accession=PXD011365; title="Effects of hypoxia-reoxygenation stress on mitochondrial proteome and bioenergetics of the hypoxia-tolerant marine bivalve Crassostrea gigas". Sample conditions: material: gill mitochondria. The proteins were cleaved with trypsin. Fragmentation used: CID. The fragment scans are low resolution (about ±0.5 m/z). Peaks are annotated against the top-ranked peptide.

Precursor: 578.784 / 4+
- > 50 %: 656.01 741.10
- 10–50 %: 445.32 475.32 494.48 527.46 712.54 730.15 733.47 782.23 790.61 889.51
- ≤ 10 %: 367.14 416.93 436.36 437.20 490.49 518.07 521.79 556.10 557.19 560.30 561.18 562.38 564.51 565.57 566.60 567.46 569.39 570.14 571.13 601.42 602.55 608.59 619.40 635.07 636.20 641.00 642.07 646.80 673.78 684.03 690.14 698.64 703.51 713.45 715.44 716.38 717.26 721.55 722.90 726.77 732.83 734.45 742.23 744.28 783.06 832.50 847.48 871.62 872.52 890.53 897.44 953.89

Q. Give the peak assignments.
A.
445.32: y8^2+
475.32: b11^3+
494.48: b12^3+
527.46: b13^3+
619.40: y5
656.01: b10^2+
712.54: b11^2+
722.90: b18^3+
733.47: y6
734.45: y6 13C
741.10: b12^2+
790.61: b13^2+
832.50: y7
872.52: y8-NH3
889.51: y8
890.53: y8 13C

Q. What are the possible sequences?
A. DKHVDEYFEFIGVNETLEK, probability 99%